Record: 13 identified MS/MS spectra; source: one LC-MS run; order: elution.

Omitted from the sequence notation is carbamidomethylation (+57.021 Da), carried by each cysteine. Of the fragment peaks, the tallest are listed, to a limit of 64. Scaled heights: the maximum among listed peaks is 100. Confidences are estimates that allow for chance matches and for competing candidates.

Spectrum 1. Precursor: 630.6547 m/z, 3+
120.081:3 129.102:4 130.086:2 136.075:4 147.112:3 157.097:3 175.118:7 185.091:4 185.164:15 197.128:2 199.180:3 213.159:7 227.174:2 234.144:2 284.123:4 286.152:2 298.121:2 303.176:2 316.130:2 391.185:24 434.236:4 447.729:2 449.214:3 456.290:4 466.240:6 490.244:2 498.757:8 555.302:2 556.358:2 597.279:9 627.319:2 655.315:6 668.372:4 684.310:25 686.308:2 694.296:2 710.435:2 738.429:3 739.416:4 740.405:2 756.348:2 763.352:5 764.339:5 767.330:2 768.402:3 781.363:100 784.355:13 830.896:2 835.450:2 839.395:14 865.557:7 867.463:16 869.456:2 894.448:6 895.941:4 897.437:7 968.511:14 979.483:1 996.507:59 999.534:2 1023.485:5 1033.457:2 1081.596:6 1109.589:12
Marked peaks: 136.075 (imm(Y)), 157.097 (int(PS-CO)), 175.118 (y1+), 185.091 (int(PS)), 185.164 (a2+), 213.159 (b2+), 284.123 (int(PN(deam)A)), 286.152 (y2-NH3+), 298.121 (int(PSM-H2O)), 303.176 (y2+), 316.130 (int(PSM)), 391.185 (y6++), 434.236 (b8++), 447.729 (y7++), 449.214 (y3-NH3+), 456.290 (b4+), 466.240 (y3+), 490.244 (b9-NH3++), 498.757 (b9++), 555.302 (b10++), 597.279 (y4+), 668.372 (b6+), 684.310 (y5+), 763.352 (y6-H2O+), 764.339 (y6-NH3+), 781.363 (y6+), 830.896 (y14-NH3++), 839.395 (y14++), 867.463 (b8+), 894.448 (y7+), 895.941 (y15++), 968.511 (a9+), 979.483 (b9-NH3+), 996.507 (b9+), 1023.485 (y8+), 1081.596 (a10+), 1109.589 (b10+)
Sequence: VLSRPN(deam)AQELPSMYQR
Confidence: highly likely
Alternatives: VLSRPNAQ(deam)ELPSMYQR (less likely)
Localization is not certain.
Theoretical neutral mass: 1888.9465 Da | Backbone bonds with an ion: 12 of 15 | Protein's organism: Homo sapiens | Neutral mass: 1888.942 Da | Stretches of unproven order: S3-R4, P5-N6, A7-Q8

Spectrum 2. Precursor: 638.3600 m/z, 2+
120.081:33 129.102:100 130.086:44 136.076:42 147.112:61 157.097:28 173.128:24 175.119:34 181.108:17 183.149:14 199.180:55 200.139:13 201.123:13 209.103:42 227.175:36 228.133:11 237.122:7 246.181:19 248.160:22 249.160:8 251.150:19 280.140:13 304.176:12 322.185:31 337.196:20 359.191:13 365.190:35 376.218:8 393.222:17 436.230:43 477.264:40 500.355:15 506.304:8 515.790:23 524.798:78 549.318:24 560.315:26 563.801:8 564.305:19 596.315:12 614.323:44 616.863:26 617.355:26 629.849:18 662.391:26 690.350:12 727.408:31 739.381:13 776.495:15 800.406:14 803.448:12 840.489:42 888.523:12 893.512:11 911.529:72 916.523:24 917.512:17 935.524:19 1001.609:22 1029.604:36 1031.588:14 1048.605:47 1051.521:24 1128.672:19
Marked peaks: 129.102 (a1+), 130.086 (y1-NH3+), 147.112 (y1+), 157.097 (b1+), 181.108 (int(AH-CO)), 199.180 (int(LL-CO)), 200.139 (a2+), 209.103 (int(AH)), 227.175 (int(LL)), 228.133 (b2+), 248.160 (y2+), 251.150 (int(LH)), 280.140 (int(AHA)), 322.185 (int(HAL)), 337.196 (a3+), 359.191 (y3-NH3+), 365.190 (b3+), 376.218 (y3+), 393.222 (int(AHAL)), 436.230 (b4+), 477.264 (y4+), 515.790 (y9-H2O++), 524.798 (y9++), 549.318 (b5+), 560.315 (y10++), 596.315 (y5-H2O+), 614.323 (y5+), 629.849 (precursor-NH3++), 662.391 (b6+), 727.408 (y6+), 840.489 (y7+), 893.512 (y8-H2O+), 911.529 (y8+)
Sequence: (carb)-LAHALLHTQTK
Confidence: almost certain
Theoretical neutral mass: 1274.7095 Da | Backbone bonds with an ion: 10 of 10 | Protein's organism: Homo sapiens | Neutral mass: 1274.705 Da | Stretches of unproven order: none

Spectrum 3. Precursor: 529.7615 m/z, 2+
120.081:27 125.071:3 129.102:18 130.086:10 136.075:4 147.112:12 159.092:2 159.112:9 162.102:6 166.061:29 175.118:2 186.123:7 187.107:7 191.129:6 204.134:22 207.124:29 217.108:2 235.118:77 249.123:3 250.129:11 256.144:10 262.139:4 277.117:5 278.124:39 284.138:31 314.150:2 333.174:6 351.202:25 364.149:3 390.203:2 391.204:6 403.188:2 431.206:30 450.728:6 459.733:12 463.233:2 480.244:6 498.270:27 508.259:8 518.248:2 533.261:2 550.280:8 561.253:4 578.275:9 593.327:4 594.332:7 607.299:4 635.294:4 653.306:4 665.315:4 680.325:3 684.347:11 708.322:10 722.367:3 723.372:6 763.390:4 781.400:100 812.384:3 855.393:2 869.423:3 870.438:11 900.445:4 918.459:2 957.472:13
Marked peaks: 120.081 (imm(F)), 129.102 (y1-H2O+), 130.086 (y1-NH3+), 147.112 (y1+), 159.092 (imm(W)), 186.123 (y2-H2O+), 187.107 (y2-NH3+), 204.134 (y2+), 207.124 (int(HP-CO)), 235.118 (int(HP)), 250.129 (a2+), 256.144 (int(PW-CO)), 278.124 (b2+), 284.138 (int(PW)), 351.202 (y3+), 391.204 (y6++), 431.206 (int(PWF)), 459.733 (y7++), 498.270 (y4+), 533.261 (a4+), 561.253 (b4+), 578.275 (int(PWFF)), 635.294 (int(PWFFG)), 680.325 (a5+), 684.347 (y5+), 708.322 (b5+), 781.400 (y6+), 855.393 (b6+), 918.459 (y7+)
Sequence: (carb)-PHPWFFGK
Confidence: almost certain
Theoretical neutral mass: 1057.5134 Da | Backbone bonds with an ion: 7 of 7 | Protein's organism: Homo sapiens | Neutral mass: 1057.508 Da | Stretches of unproven order: none

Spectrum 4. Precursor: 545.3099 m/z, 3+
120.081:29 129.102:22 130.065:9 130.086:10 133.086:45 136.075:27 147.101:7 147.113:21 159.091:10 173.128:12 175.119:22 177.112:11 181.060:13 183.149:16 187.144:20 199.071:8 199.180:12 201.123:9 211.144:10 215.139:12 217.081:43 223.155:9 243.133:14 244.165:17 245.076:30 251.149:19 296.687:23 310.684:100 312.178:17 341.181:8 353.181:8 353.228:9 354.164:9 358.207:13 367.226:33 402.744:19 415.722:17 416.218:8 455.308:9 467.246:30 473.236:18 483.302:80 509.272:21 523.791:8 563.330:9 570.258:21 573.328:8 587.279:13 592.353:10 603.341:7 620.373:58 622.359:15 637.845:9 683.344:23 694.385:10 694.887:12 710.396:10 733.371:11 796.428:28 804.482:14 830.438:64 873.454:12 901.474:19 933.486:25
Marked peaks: 120.081 (imm(F)), 129.102 (y1-H2O+), 130.086 (y1-NH3+), 147.113 (y1+), 183.149 (int(PL-CO)), 211.144 (int(PL)), 223.155 (int(HL-CO)), 244.165 (y2+), 251.149 (int(HL)), 310.684 (b5++), 341.181 (y3-NH3+), 358.207 (y3+), 367.226 (b6++), 402.744 (b7++), 415.722 (y7++), 455.308 (a4+), 473.236 (y4+), 483.302 (b4+), 587.279 (int(PLFDN)), 804.482 (b7+), 830.438 (y7+), 901.474 (y8+)
Sequence: (carb)-RVLAHLAPLFDNPK
Confidence: almost certain
Theoretical neutral mass: 1632.9100 Da | Backbone bonds with an ion: 8 of 13 | Protein's organism: Homo sapiens | Neutral mass: 1632.908 Da | Stretches of unproven order: R1-A4, P8-F10

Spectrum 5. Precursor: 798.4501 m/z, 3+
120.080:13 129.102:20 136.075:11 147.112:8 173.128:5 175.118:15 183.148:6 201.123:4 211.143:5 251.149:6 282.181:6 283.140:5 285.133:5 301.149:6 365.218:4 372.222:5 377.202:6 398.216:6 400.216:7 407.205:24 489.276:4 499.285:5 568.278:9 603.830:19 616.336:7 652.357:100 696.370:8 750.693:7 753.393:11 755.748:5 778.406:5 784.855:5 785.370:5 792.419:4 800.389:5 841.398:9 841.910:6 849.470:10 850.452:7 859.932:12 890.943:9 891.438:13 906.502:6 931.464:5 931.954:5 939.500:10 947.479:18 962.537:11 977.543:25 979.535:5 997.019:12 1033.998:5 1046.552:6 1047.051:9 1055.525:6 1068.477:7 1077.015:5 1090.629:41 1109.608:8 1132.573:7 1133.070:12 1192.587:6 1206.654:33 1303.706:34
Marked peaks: 173.128 (int(LS-CO)), 175.118 (y1+), 183.148 (int(PL-CO)), 201.123 (int(LS)), 211.143 (int(PL)), 282.181 (int(PLA)), 365.218 (int(LPPG)), 377.202 (y6++), 400.216 (y3-NH3+), 489.276 (b9++), 568.278 (int(PPMLQ(deam))), 603.830 (y11++), 616.336 (y5+), 652.357 (y12++), 696.370 (b6+), 753.393 (y6+), 755.748 (y21+++), 906.502 (b8+), 939.500 (y8+), 977.543 (b9+), 1090.629 (b10+), 1109.608 (y10+), 1206.654 (y11+), 1303.706 (y12+)
Sequence: KPPMLQ(deam)PLALPPGLSVHQALER
Confidence: highly likely
Theoretical neutral mass: 2392.3301 Da | Backbone bonds with an ion: 11 of 21 | Protein's organism: Homo sapiens | Neutral mass: 2392.328 Da | Stretches of unproven order: P2-Q6, P7-L8, G13-L14, S15-V16, Q18-E21

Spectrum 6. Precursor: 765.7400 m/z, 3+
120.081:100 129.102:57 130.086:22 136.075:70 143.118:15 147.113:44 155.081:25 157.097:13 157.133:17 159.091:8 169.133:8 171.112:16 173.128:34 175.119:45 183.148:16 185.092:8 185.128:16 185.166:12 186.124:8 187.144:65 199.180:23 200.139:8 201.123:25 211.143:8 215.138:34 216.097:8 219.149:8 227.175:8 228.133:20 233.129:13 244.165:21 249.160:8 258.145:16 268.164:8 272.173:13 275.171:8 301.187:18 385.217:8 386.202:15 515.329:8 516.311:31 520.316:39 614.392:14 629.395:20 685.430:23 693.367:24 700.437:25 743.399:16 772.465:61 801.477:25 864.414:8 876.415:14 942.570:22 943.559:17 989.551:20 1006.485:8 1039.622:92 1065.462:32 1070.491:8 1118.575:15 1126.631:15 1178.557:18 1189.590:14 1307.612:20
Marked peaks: 136.075 (imm(Y)), 175.119 (y1+), 187.144 (a2+), 215.138 (b2+), 258.145 (int(GIS)), 268.164 (int(PGI)), 386.202 (int(SAVQ)), 515.329 (y4+), 520.316 (y10++), 614.392 (y5+), 685.430 (y6+), 772.465 (y7+), 942.570 (y9+), 1039.622 (y10+)
Sequence: TLYSTNMALSSSPGISAVQLVR
Confidence: highly likely
Theoretical neutral mass: 2294.1940 Da | Backbone bonds with an ion: 8 of 21 | Protein's organism: Homo sapiens | Neutral mass: 2294.198 Da | Stretches of unproven order: T1-L2, Y3-S12, G14-I15, Q19-V21

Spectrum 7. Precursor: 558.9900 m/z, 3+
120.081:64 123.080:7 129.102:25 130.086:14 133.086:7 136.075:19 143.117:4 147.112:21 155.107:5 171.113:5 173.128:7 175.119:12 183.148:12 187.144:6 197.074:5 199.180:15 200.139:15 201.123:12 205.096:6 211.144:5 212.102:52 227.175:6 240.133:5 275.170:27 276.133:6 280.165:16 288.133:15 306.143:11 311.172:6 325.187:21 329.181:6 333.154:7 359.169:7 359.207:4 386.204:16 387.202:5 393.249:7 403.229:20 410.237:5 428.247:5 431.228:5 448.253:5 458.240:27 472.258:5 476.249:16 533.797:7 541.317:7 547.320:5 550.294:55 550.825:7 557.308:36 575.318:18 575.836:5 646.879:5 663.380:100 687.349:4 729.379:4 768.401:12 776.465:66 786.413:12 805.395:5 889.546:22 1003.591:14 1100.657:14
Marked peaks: 120.081 (imm(F)), 129.102 (y1-H2O+), 130.086 (y1-NH3+), 143.117 (int(VA-CO)), 147.112 (y1+), 171.113 (int(VA)), 199.180 (int(IL-CO)), 200.139 (y2-H2O+), 201.123 (y2-NH3+), 205.096 (b2+), 212.102 (int(PN)), 227.175 (int(IL)), 275.170 (y3+), 276.133 (int(FQ)), 288.133 (b3-H2O+), 306.143 (b3+), 311.172 (int(VPN)), 325.187 (int(PNI)), 329.181 (int(GTVA)), 333.154 (int(FQG)), 386.204 (y4-NH3+), 387.202 (b4-H2O+), 403.229 (y4+), 448.253 (a5+), 458.240 (b5-H2O+), 476.249 (b5+), 547.320 (a6+), 550.294 (y5+), 550.825 (y10++), 557.308 (b6-H2O+), 575.318 (b6+), 663.380 (y6+), 768.401 (b8-H2O+), 776.465 (y7+), 786.413 (b8+), 889.546 (y8+), 1003.591 (y9+)
Sequence: FGTVAVPNILLFQGAK
Confidence: almost certain
Theoretical neutral mass: 1673.9505 Da | Backbone bonds with an ion: 12 of 15 | Protein's organism: Homo sapiens | Neutral mass: 1673.948 Da | Stretches of unproven order: F1-G2, V4-A5, G14-A15

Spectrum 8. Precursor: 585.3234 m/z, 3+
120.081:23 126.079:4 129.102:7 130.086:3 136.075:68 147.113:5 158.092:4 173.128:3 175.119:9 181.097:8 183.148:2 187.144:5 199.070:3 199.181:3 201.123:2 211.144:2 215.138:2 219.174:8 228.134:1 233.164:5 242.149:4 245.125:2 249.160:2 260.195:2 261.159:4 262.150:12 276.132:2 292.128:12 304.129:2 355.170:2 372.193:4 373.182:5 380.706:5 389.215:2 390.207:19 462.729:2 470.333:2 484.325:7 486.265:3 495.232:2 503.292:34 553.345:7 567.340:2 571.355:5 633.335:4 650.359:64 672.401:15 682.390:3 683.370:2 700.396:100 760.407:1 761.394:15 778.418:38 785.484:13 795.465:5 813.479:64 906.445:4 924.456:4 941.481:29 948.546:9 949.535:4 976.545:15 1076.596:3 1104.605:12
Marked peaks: 120.081 (imm(F)), 136.075 (imm(Y)), 158.092 (y1-NH3+), 173.128 (int(LS-CO)), 175.119 (y1+), 187.144 (int(LT-CO)), 201.123 (int(LS)), 215.138 (int(LT)), 233.164 (int(FL-CO)), 242.149 (int(LQ)), 245.125 (y2-NH3+), 261.159 (int(FL)), 262.150 (y2+), 276.132 (int(QF)), 292.128 (int(YQ)), 372.193 (y3-H2O+), 373.182 (y3-NH3+), 380.706 (y6-H2O++), 389.215 (int(QFL)), 390.207 (y3+), 462.729 (y7-NH3++), 484.325 (b4+), 486.265 (y4-NH3+), 503.292 (y4+), 553.345 (b5-H2O+), 571.355 (b5+), 633.335 (y5-NH3+), 650.359 (y5+), 672.401 (a6+), 682.390 (b6-H2O+), 683.370 (b6-NH3+), 700.396 (b6+), 760.407 (y6-H2O+), 761.394 (y6-NH3+), 778.418 (y6+), 785.484 (a7+), 795.465 (b7-H2O+), 813.479 (b7+), 924.456 (y7-NH3+), 941.481 (y7+), 948.546 (a8+), 976.545 (b8+), 1104.605 (b9+)
Sequence: RLTLSEIYQFLQSR
Confidence: almost certain
Theoretical neutral mass: 1752.9523 Da | Backbone bonds with an ion: 10 of 13 | Protein's organism: Homo sapiens | Neutral mass: 1752.948 Da | Stretches of unproven order: R1-L4

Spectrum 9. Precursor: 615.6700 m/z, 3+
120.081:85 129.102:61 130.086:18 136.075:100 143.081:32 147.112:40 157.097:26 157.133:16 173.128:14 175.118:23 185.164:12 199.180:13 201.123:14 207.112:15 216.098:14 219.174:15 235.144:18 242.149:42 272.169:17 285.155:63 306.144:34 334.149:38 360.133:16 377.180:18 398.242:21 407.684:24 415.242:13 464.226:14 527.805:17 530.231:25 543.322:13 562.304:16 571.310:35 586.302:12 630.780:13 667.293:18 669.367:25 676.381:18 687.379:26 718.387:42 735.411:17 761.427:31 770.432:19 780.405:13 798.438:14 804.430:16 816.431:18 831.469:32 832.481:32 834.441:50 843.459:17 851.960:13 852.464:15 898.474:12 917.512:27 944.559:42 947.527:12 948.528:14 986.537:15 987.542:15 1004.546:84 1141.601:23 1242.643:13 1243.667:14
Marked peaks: 120.081 (imm(F)), 136.075 (imm(Y)), 143.081 (b1+), 173.128 (int(IS-CO)), 175.118 (y1+), 201.123 (int(IS)), 272.169 (y5++), 306.144 (b2+), 377.180 (b3+), 543.322 (y5+), 562.304 (y11-H2O++), 571.310 (y11++), 669.367 (y7-H2O+), 687.379 (y7+), 761.427 (y15-H2O++), 770.432 (y15++), 816.431 (y8-H2O+), 834.441 (y8+), 843.459 (y16-NH3++), 851.960 (y16++), 852.464 (y16++ isotope), 898.474 (b8+), 947.527 (y9+), 948.528 (y9+ isotope), 986.537 (y10-H2O+), 987.542 (y10-H2O+ isotope), 1004.546 (y10+), 1141.601 (y11+), 1242.643 (y12+)
Sequence: (carb)-VYAILTHGIFSGPAISR
Confidence: almost certain
Theoretical neutral mass: 1843.9945 Da | Backbone bonds with an ion: 11 of 16 | Neutral mass: 1843.988 Da | Stretches of unproven order: S11-G12, P13-S16

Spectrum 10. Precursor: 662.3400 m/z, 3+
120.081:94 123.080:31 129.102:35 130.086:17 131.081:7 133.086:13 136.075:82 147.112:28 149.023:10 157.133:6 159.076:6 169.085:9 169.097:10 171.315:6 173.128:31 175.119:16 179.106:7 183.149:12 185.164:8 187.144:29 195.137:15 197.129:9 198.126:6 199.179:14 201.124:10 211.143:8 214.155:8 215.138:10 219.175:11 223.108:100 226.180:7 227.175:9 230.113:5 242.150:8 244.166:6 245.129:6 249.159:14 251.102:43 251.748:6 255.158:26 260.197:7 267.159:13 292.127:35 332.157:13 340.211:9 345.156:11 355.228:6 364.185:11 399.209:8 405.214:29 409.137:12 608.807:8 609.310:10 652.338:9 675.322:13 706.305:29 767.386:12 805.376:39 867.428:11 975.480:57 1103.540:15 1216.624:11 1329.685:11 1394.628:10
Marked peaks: 120.081 (imm(F)), 136.075 (imm(Y)), 175.119 (y1+), 199.179 (int(IL-CO)), 214.155 (int(QI-CO)), 223.108 (a2+), 227.175 (int(IL)), 242.150 (int(QI)), 251.102 (b2+), 292.127 (int(YQ)), 364.185 (b3+), 399.209 (y3+), 405.214 (int(LYQ)), 706.305 (y5+), 805.376 (y6+), 975.480 (y8+), 1103.540 (y9+), 1216.624 (y10+)
Sequence: SYLYQILQGIVFCHSR via the M+1 peak
Confidence: highly likely
Theoretical neutral mass: 1983.0037 Da | Backbone bonds with an ion: 9 of 15 | Protein's organism: Homo sapiens | Neutral mass: 1983.998 Da (M+1 peak) | Stretches of unproven order: S1-Y2, Y4-I6, G9-I10, F12-C13, H14-S15

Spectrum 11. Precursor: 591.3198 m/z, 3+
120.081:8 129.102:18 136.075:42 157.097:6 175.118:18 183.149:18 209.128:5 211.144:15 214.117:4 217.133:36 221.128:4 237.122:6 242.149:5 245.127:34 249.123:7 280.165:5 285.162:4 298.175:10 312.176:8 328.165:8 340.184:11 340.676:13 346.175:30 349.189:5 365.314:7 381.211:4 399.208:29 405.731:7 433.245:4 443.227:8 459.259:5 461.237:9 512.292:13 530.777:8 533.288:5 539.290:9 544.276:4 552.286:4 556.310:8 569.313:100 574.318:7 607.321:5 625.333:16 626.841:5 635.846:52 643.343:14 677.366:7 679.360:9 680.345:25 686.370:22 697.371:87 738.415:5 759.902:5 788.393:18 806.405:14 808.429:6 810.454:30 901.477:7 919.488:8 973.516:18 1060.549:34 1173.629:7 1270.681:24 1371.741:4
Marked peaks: 120.081 (imm(F)), 129.102 (a1+), 136.075 (imm(Y)), 157.097 (b1+), 175.118 (y1+), 183.149 (int(PL-CO)), 211.144 (int(PL)), 217.133 (int(PF-CO)), 221.128 (int(FT-CO)), 242.149 (int(IQ)), 245.127 (int(PF)), 249.123 (int(FT)), 280.165 (int(PLS-H2O)), 285.162 (y5++), 298.175 (int(PLS)), 312.176 (y2+), 328.165 (int(PFT-H2O)), 340.184 (y6-H2O++), 340.676 (y6-NH3++), 346.175 (int(PFT)), 349.189 (y6++), 399.208 (y3+), 405.731 (y7++), 443.227 (int(PFTP)), 459.259 (int(FTPL)), 461.237 (int(PLSY)), 512.292 (y4+), 530.777 (y9++), 539.290 (y14+++), 552.286 (y5-NH3+), 556.310 (int(PFTPL)), 569.313 (y5+), 574.318 (int(PLSYI)), 626.841 (y11-H2O++), 635.846 (y11++), 643.343 (int(PFTPLS)), 677.366 (y12-H2O++), 679.360 (y6-H2O+), 680.345 (y6-NH3+), 686.370 (y12++), 697.371 (y6+), 759.902 (y13++), 808.429 (y14++), 810.454 (y7+), 973.516 (y8+), 1060.549 (y9+), 1173.629 (y10+), 1270.681 (y11+), 1371.741 (y12+)
Sequence: (carb)-LPFTPLSYIQGLSHR
Confidence: almost certain
Theoretical neutral mass: 1770.9417 Da | Backbone bonds with an ion: 14 of 14 | Protein's organism: Homo sapiens | Neutral mass: 1770.938 Da | Stretches of unproven order: none

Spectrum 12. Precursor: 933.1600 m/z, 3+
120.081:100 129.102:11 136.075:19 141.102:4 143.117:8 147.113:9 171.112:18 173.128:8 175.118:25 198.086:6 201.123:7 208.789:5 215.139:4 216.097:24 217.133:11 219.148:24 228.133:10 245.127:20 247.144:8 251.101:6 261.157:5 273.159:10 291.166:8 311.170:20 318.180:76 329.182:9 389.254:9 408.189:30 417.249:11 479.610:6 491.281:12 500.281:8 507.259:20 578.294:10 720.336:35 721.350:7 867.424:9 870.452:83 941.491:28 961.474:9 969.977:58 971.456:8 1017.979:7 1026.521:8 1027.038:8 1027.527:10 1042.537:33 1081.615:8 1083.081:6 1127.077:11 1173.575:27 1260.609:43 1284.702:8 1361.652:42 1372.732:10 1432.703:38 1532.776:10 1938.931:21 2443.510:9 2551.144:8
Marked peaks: 120.081 (imm(F)), 136.075 (imm(Y)), 143.117 (a2+), 171.112 (b2+), 173.128 (int(SL-CO)), 175.118 (y1+), 198.086 (int(QS-H2O)), 201.123 (int(SL)), 216.097 (int(QS)), 217.133 (int(PF-CO)), 219.148 (int(FV-CO)), 228.133 (int(VQ)), 245.127 (int(PF)), 247.144 (int(FV)), 261.157 (int(IF)), 311.170 (int(QSL-H2O)), 318.180 (b3+), 329.182 (int(QSL)), 389.254 (a4+), 408.189 (int(PFY)), 417.249 (b4+), 507.259 (int(PFYV)), 578.294 (y10-H2O++), 870.452 (y7+), 941.491 (y8+), 961.474 (y17-NH3++), 969.977 (y17++), 1026.521 (y18++), 1042.537 (y9+), 1173.575 (y10+), 1260.609 (y11+), 1361.652 (y12+), 1432.703 (y13+), 1938.931 (y17+)
Sequence: GIFVQSLIPFYVATSMTAPSNFLHR via the M+1 peak
Confidence: highly likely
Theoretical neutral mass: 2795.4469 Da | Backbone bonds with an ion: 13 of 24 | Protein's organism: Homo sapiens | Neutral mass: 2796.458 Da (M+1 peak) | Stretches of unproven order: G1-I2, Q5-L7, P9-V12, P19-H24

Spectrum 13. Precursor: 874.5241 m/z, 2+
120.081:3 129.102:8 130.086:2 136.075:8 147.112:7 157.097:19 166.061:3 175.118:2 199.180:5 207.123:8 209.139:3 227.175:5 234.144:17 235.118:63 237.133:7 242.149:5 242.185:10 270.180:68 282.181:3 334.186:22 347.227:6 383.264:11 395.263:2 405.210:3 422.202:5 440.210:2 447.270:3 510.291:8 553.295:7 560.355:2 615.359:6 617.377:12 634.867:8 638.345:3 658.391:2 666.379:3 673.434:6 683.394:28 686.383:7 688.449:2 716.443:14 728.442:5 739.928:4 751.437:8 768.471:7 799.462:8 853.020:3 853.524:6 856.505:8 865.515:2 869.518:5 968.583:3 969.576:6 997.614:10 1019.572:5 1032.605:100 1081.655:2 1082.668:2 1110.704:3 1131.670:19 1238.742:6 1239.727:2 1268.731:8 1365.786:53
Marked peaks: 129.102 (a1+), 130.086 (y1-NH3+), 136.075 (imm(Y)), 147.112 (y1+), 157.097 (b1+), 199.180 (int(IL-CO)), 207.123 (int(PH-CO)), 209.139 (int(HV-CO)), 227.175 (int(IL)), 234.144 (y2+), 235.118 (int(PH)), 237.133 (int(HV)), 242.149 (int(LQ)), 242.185 (a2+), 270.180 (b2+), 282.181 (int(PAI)), 334.186 (int(PHV)), 347.227 (y3+), 383.264 (b3+), 395.263 (int(PAIL)), 405.210 (int(LQY)), 447.270 (int(LPHV)), 510.291 (y4+), 615.359 (int(PHVPAI)), 617.377 (b5+), 634.867 (y11++), 638.345 (y5+), 683.394 (y12++), 686.383 (int(PAILQY)), 688.449 (a6+), 716.443 (b6+), 739.928 (y13++), 751.437 (y6+), 865.515 (precursor-H2O++), 997.614 (b9+), 1032.605 (y9+), 1110.704 (b10+), 1131.670 (y10+), 1238.742 (b11+), 1268.731 (y11+), 1365.786 (y12+)
Sequence: (carb)-LILPHVPAILQYLSK
Confidence: almost certain
Theoretical neutral mass: 1747.0396 Da | Backbone bonds with an ion: 12 of 14 | Protein's organism: Homo sapiens | Neutral mass: 1747.034 Da | Stretches of unproven order: P7-I9

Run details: In terms of species, the sample is from Homo sapiens. Sample details: run type: fraction series; strain: HEK293; material: cells; dose: 1 mg peptide; fraction: 06. The proteins underwent trypsin digestion. Fragmented by HCD.